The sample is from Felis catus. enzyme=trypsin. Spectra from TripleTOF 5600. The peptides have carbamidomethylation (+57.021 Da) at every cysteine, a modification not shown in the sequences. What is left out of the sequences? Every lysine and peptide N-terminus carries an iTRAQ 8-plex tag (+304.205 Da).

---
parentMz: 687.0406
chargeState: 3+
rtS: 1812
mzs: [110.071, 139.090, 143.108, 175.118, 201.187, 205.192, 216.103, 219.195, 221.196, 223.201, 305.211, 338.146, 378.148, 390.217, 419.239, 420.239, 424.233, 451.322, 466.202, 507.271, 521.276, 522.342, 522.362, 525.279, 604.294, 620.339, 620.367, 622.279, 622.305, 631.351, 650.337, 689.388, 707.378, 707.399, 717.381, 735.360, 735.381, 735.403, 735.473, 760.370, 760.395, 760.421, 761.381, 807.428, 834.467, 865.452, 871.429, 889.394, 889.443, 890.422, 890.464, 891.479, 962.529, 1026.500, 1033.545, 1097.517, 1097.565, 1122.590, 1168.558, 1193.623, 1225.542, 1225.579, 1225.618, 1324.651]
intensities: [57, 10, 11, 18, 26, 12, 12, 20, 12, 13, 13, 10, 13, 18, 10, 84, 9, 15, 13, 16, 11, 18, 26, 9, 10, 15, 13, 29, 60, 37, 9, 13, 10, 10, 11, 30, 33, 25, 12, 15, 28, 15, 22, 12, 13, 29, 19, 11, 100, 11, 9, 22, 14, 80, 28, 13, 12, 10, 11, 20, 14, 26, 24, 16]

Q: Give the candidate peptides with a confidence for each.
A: {"DTVSTGLSGAMNVAK": "almost certain, 99%"}

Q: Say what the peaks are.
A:
305.211,intact tag
420.239,b(1)
451.322,y(1)
522.362,y(2)
620.367,b(3)
689.388,b(4)-H2O
707.378,b(4)
735.473,y(4)
865.452,b(6)
1122.590,b(9)
1193.623,b(10)
1324.651,b(11)

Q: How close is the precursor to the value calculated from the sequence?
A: The calculated m/z equals 687.0486; accordingly, the error equals -11.7 ppm.